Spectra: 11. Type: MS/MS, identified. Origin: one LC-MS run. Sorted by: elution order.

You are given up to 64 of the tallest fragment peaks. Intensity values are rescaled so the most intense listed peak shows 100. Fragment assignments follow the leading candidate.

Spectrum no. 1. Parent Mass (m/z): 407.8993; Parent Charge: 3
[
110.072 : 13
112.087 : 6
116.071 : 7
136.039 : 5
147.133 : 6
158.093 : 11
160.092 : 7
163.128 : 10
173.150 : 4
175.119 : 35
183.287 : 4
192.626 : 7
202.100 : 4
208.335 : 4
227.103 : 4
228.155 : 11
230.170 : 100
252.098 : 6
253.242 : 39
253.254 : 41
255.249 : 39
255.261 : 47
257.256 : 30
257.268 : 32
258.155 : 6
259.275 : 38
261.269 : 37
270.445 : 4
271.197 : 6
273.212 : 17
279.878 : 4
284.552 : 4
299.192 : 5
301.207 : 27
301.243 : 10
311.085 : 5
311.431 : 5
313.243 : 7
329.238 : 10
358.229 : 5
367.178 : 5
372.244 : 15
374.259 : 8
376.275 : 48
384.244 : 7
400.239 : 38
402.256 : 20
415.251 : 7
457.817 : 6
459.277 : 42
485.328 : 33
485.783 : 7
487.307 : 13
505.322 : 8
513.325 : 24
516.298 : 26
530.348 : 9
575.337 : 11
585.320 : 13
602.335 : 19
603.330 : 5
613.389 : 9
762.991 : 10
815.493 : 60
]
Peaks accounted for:
230.170: tag ion
273.212: a(1)
301.207: b(1)
374.259: a(2)
376.275: y(1)
384.244: b(2)-18
402.256: b(2)
459.277: b(3)
487.307: y(2)-18
505.322: y(2)
516.298: b(4)
575.337: a(5)
585.320: b(5)-18
602.335: y(3)-17
603.330: b(5)
Peptide: (+229.16)-ATGGSNEK(+229.16) (prob. 99%)
Chemical formula: C45[13C]8H90N12[15N]2O18 | Theoretical neutral mass: 1220.6767 Da | Mass error: -0.5 ppm | Stretches of unproven order: none

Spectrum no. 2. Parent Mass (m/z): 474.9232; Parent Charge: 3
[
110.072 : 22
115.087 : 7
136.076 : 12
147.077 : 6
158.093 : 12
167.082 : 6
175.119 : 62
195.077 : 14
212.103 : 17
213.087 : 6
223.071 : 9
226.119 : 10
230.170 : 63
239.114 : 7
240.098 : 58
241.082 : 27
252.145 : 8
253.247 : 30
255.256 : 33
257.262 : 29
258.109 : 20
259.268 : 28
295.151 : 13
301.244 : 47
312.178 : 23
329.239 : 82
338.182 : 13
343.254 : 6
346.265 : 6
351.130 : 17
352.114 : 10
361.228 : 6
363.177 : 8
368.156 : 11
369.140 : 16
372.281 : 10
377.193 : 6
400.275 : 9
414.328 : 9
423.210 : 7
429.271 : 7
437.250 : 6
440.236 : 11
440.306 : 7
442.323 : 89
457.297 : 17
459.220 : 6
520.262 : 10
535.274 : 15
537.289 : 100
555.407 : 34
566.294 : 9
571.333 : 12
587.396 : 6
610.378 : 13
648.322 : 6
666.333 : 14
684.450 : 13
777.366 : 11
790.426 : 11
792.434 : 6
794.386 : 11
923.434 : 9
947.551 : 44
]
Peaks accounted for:
136.076: imm. Y
158.093: y(1)-17
175.119: y(1)
230.170: tag ion
372.281: a(2)
400.275: b(2)
437.250: y(3)
457.297: b(3)
566.294: y(4)
Peptide: (+229.16)-GIGNTGQEYVR (prob. 90%)
Chemical formula: C58[13C]4H100N17[15N]O20 | Theoretical neutral mass: 1421.7466 Da | Mass error: +0.8 ppm | Stretches of unproven order: G1-I2, N4-Q7, Y9-V10

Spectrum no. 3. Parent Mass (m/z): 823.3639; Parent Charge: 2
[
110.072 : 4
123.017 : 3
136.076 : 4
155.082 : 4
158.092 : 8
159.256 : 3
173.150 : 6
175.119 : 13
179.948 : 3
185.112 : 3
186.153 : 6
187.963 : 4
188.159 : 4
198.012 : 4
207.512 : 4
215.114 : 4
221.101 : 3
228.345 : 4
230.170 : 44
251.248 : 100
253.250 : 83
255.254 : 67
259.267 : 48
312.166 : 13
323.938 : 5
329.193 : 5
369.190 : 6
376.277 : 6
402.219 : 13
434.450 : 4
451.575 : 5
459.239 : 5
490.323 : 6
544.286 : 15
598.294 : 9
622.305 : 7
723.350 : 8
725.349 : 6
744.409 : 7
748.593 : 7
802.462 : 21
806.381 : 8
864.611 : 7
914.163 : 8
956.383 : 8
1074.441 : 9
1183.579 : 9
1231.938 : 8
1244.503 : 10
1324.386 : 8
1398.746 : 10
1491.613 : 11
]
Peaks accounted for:
136.076: imm. Y
158.092: y(1)-17
175.119: y(1)
215.114: y(2)-17
230.170: tag ion
312.166: y(3)-17
329.193: y(3)
369.190: y(4)-17
402.219: b(2)
459.239: b(3)
544.286: y(6)
622.305: b(4)
723.350: b(5)
806.381: b(6)-18
1244.503: y(12)
Peptide: [+229.1629]-GDGYTTC[+45.9877]EASGPGR (prob. 90%)

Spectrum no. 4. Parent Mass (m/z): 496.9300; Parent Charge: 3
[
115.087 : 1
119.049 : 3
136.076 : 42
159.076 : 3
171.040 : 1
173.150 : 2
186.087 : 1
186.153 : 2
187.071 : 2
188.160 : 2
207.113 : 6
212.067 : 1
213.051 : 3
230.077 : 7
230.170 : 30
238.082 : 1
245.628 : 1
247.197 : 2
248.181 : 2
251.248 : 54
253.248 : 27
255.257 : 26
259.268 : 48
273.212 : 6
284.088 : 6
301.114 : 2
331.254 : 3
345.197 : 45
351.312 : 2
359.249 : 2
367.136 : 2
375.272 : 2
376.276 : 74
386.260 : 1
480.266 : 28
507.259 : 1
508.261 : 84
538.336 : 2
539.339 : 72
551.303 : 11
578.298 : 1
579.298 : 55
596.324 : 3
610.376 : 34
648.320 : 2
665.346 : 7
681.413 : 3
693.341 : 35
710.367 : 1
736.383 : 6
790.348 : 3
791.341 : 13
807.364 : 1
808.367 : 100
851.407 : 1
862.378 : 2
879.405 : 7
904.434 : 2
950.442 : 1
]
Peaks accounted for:
136.076: imm. Y
159.076: int DA-28
186.087: int AN
187.071: int DA
230.077: int ND
230.170: tag ion
301.114: int AND
345.197: b(1)
359.249: y(1)-17
376.276: y(1)
480.266: a(2)
508.261: b(2)
539.339: y(2)
551.303: a(3)
579.298: b(3)
610.376: y(3)
665.346: a(4)
681.413: y(4)
693.341: b(4)
791.341: b(5)-17
808.367: b(5)
851.407: a(6)
862.378: b(6)-17
879.405: b(6)
950.442: b(7)
Peptide: (+229.16)-DYANDAAYK(+229.16) (prob. 99%)
Chemical formula: C61[13C]8H103N13[15N]2O21 | Theoretical neutral mass: 1487.7662 Da | Mass error: +1.3 ppm | Stretches of unproven order: none

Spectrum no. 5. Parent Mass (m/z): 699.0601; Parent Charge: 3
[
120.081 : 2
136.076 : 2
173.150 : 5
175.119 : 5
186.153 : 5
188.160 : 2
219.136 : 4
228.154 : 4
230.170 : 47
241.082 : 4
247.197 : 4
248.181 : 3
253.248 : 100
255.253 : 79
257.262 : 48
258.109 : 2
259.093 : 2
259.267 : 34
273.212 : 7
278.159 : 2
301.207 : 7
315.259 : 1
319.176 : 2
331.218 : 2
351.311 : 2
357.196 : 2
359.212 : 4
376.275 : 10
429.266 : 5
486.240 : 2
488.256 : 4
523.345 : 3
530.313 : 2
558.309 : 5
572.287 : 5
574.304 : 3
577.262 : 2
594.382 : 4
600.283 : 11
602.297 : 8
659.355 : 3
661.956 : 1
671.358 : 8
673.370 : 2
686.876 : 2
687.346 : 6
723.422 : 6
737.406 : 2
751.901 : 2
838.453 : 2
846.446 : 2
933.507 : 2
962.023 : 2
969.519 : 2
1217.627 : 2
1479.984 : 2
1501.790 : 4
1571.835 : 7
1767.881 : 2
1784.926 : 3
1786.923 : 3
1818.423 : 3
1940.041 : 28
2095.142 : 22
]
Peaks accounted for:
120.081: imm. F
230.170: tag ion
273.212: a(1)
301.207: b(1)
376.275: y(1)
429.266: b(2)
523.345: y(2)
530.313: a(3)
558.309: b(3)
594.382: y(3)
659.355: a(4)
686.876: b(8)^2+
687.346: b(4)
723.422: y(4)
838.453: y(5)
1501.790: b(9)
Peptide: (+229.16)-AQEEVNK(+229.16)DEAFK(+229.16) (prob. 90%)
Chemical formula: C84[13C]12H154N19[15N]3O29 | Theoretical neutral mass: 2094.1566 Da | Mass error: +0.9 ppm | Stretches of unproven order: V5-K7

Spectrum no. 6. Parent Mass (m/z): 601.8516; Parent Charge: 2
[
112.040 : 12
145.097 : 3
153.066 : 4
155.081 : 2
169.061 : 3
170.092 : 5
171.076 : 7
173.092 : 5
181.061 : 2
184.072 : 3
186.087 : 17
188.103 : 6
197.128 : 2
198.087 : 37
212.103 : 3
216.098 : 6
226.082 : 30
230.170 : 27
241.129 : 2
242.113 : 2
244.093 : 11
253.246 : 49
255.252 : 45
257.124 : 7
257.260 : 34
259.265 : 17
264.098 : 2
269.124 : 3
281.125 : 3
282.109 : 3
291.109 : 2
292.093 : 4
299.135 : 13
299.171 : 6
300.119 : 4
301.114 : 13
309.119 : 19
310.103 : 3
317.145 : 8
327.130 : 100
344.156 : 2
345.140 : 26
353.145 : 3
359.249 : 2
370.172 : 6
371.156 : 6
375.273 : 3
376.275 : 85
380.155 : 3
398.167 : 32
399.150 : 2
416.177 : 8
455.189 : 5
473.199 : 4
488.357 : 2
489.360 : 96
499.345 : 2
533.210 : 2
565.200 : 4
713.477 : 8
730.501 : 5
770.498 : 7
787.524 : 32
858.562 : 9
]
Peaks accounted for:
145.097: int TA-28
155.081: int TA-18
173.092: int TA
186.087: int GQ
216.098: a(2)
226.082: b(2)-18
230.170: tag ion
244.093: b(2)
257.124: int AGQ
299.171: int GQI
317.145: a(3)
327.130: b(3)-18
344.156: int NTAG
345.140: b(3)
359.249: y(1)-17
376.275: y(1)
398.167: b(4)-18
399.150: b(4)-17
416.177: b(4)
455.189: b(5)-18
473.199: b(5)
489.360: y(2)
713.477: y(4)-17
730.501: y(4)
770.498: y(5)-17
787.524: y(5)
858.562: y(6)
Peptide: (+42.01)-SNTAGQIIK(+229.16) (prob. 99%)
Chemical formula: C49[13C]4H92N13[15N]O17 | Theoretical neutral mass: 1201.6869 Da | Mass error: +1.4 ppm | Stretches of unproven order: S1-N2, Q6-I7

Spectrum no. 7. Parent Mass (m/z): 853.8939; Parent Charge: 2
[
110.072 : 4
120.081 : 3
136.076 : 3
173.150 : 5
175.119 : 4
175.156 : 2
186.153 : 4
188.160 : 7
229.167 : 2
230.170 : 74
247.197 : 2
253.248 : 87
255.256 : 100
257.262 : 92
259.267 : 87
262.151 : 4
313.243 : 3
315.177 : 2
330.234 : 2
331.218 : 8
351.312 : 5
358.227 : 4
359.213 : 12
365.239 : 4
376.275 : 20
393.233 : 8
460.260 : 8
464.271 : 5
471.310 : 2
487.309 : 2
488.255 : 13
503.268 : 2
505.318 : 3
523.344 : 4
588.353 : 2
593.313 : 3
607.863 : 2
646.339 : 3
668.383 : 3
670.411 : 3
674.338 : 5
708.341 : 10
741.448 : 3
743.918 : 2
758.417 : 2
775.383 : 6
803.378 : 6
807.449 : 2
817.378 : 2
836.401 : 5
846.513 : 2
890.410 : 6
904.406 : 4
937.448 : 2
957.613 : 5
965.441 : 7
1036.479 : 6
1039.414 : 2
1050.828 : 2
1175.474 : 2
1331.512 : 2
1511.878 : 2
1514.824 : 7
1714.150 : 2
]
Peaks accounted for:
136.076: imm. Y
230.170: tag ion
331.218: a(1)
359.213: b(1)
376.275: y(1)
460.260: a(2)
487.309: y(2)-18
488.255: b(2)
505.318: y(2)
646.339: a(3)
668.383: y(3)
674.338: b(3)
775.383: a(4)
803.378: b(4)
817.378: y(4)
890.410: b(5)
904.406: y(5)
1039.414: b(6)
1331.512: b(8)
Peptide: [+229.1629]-EEWESC[+45.9877]YEK[+229.1629] (prob. 90%)
Probably mixed in: (+229.16)-YAEDQEAFFK(+229.16) (2+), giving b(2) 464.271, y(2) 523.344, b(3) 593.313, y(3) 670.411, b(4) 708.341, y(4) 741.448, b(5) 836.401, b(6) 965.441, b(7) 1036.479

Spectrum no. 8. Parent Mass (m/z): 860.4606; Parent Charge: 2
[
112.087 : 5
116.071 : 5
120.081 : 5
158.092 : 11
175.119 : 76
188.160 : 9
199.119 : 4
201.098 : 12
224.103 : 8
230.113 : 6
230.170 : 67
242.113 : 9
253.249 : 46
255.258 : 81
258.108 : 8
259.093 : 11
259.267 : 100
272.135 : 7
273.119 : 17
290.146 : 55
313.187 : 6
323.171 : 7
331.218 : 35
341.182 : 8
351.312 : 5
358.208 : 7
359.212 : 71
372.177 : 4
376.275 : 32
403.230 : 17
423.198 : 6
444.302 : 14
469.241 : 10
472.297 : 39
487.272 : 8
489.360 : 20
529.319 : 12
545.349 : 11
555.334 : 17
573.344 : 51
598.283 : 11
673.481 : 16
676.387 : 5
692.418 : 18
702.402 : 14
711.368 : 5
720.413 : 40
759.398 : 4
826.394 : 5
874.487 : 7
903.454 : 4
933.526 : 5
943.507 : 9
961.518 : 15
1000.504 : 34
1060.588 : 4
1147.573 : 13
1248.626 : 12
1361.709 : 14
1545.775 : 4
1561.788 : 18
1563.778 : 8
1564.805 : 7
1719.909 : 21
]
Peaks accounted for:
112.087: imm. R-17
158.092: y(1)-17
175.119: y(1)
230.170: tag ion
331.218: a(1)
359.212: b(1)
444.302: a(2)
472.297: b(2)
545.349: a(3)
555.334: b(3)-18
573.344: b(3)
1147.573: y(9)
1248.626: y(10)
1361.709: y(11)
1719.909: precursor
Peptide: (+229.16)-EITSIWQTDELR (prob. 90%)
Chemical formula: C73[13C]4H123N18[15N]O25 | Theoretical neutral mass: 1718.9042 Da | Mass error: +1.4 ppm | Stretches of unproven order: S4-L11

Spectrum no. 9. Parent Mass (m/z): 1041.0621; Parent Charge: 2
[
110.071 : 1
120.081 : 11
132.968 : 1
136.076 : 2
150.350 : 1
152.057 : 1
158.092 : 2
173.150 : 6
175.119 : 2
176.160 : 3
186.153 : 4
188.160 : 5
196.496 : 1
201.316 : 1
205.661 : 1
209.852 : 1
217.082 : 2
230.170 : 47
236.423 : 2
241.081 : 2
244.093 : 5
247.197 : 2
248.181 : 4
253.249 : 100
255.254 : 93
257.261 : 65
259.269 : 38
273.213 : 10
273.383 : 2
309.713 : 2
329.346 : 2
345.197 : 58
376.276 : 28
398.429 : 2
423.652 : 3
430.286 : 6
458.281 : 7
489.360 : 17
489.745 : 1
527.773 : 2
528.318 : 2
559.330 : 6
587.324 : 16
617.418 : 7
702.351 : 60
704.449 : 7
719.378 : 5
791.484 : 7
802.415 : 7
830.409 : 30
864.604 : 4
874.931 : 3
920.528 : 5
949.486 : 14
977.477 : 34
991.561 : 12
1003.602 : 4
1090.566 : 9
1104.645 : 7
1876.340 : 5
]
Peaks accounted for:
120.081: imm. F
217.082: int ES
230.170: tag ion
244.093: int DQ
345.197: b(1)
376.276: y(1)
430.286: a(2)
458.281: b(2)
489.360: y(2)
559.330: a(3)
587.324: b(3)
617.418: y(3)
702.351: b(4)
704.449: y(4)
791.484: y(5)
802.415: a(5)
830.409: b(5)
920.528: y(6)
949.486: a(6)
977.477: b(6)
991.561: y(7)
1090.566: b(7)
1104.645: y(8)
Peptide: (+229.16)-DIEDQFLAESSQLK(+229.16) (prob. 99%)
Chemical formula: C86[13C]8H151N19[15N]2O31 | Theoretical neutral mass: 2080.1094 Da | Mass error: +0.1 ppm | Stretches of unproven order: none

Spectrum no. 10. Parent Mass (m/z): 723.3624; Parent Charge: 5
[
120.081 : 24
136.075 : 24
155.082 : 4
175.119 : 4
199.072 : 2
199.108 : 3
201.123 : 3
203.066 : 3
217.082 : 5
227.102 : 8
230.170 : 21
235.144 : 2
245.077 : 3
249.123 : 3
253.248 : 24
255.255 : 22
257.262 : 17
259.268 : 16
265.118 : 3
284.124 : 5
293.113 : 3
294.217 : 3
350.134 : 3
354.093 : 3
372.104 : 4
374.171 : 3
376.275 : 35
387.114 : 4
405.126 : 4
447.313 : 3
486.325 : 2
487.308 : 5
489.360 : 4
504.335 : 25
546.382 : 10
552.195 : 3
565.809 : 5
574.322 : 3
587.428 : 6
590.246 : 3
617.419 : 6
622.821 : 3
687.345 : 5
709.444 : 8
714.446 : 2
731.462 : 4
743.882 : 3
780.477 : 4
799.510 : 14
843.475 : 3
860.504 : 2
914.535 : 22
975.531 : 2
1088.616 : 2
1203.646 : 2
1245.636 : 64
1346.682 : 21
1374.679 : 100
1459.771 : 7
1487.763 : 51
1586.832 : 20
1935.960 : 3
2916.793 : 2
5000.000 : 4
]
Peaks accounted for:
120.081: imm. F
136.075: imm. Y
155.082: int GP
199.072: int SE-18
199.108: int PE-28
203.066: int DS
217.082: int SE
227.102: int PE
230.170: tag ion
245.077: int ED
249.123: int FT
265.118: int YE-28
284.124: int EGP
293.113: int YE
294.217: b(1)^2+
350.134: int YEG
374.171: int PEF
376.275: y(1)
486.325: y(2)-18
487.308: y(2)-17
504.335: y(2)
565.809: b(6)^2+
587.428: b(1)
590.246: int PEFTD
617.419: y(3)
731.462: y(4)
799.510: b(3)
843.475: y(5)-17
860.504: y(5)
914.535: b(4)
975.531: y(6)
1088.616: y(7)
1203.646: y(8)
1245.636: b(7)
1346.682: a(8)
1374.679: b(8)
1459.771: a(9)
1487.763: b(9)
1586.832: b(10)
1935.960: b(13)
Peptide: (+229.16)-K(+229.16)PDDSEDELVYEGPEFTDLDENLQK(+229.16) (prob. 90%)
Chemical formula: C150[13C]12H249N32[15N]3O57 | Theoretical neutral mass: 3611.7975 Da | Mass error: -6.1 ppm | Stretches of unproven order: P2-D3, S5-E6, Y11-G13, P14-T17

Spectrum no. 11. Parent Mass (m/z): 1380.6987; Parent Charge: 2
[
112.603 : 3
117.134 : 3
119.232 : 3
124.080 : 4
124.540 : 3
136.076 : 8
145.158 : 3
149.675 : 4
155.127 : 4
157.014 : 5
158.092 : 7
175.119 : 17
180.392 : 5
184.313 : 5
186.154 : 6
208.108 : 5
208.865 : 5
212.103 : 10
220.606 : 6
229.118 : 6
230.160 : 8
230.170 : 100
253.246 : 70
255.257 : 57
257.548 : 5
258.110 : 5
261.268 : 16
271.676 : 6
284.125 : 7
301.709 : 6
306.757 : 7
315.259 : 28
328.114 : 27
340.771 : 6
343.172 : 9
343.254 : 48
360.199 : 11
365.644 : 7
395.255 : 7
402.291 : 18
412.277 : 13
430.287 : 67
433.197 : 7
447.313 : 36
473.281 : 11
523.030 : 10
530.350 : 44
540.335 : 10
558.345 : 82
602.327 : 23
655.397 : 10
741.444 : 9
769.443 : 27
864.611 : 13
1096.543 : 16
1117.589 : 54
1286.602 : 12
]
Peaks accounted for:
136.076: imm. Y
158.092: y(1)-17
175.119: y(1)
212.103: int PN
229.118: int DL
230.170: tag ion
315.259: a(1)
328.114: int PDD
343.172: y(4)-17
343.254: b(1)
360.199: y(4)
402.291: a(2)
412.277: b(2)-18
430.287: b(2)
473.281: y(5)
530.350: a(3)
540.335: b(3)-18
558.345: b(3)
602.327: y(6)
655.397: b(4)
741.444: a(5)
769.443: b(5)
1096.543: b(8)
1117.589: y(11)
Peptide: (+229.16)-LSQPNPDDLGYVDSISVEEIGGAR (prob. 90%)
Chemical formula: C116[13C]4H191N30[15N]O43 | Theoretical neutral mass: 2759.3817 Da | Mass error: +0.4 ppm | Stretches of unproven order: P6-D8, L9-D13, S14-E18, G21-A23

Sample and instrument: The analysed material came from Lathyrus oleraceus subsp. oleraceus. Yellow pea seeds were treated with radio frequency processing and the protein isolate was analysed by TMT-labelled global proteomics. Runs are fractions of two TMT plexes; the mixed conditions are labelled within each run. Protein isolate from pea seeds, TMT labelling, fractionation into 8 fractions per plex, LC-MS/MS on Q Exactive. Recorded for this sample: material: seed protein isolate. Proteolysis was carried out with trypsin. Measurements were performed with Q Exactive as the instrument.